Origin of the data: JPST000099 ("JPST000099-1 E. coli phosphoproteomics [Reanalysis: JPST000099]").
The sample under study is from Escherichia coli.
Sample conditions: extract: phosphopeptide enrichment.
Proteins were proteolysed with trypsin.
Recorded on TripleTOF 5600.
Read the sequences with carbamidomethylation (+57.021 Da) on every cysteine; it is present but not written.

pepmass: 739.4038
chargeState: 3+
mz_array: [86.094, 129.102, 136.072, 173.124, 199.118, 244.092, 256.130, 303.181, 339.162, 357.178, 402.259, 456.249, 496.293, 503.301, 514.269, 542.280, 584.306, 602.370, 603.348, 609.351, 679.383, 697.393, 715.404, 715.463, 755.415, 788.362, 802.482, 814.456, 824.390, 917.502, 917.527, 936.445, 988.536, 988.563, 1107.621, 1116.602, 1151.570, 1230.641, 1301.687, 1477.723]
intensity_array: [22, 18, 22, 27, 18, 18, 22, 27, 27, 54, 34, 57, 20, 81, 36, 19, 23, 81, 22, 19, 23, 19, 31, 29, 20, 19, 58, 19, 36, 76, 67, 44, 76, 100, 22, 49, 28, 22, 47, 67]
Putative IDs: {"SSVTVGALVTANQADSLVTVQR": "99%"}
Chemical formula: C93H162N28O34
Calculated monoisotopic mass: 2215.1808 Da
Mass error: +3.9 ppm
Species: Escherichia coli
Measured neutral mass: 2215.190 Da
Fragment matches: {"imm. L/I": 86.094, "b3-H2O": 256.130, "y2": 303.181, "b4-H2O": 357.178, "b5-H2O": 456.249, "y4": 503.301, "b7-H2O": 584.306, "y5": 602.370, "b8-H2O": 697.393, "b8": 715.404, "y7": 802.482, "b9": 814.456, "y8": 917.502, "y9": 988.536, "y10": 1116.602, "y11": 1230.641, "y12": 1301.687}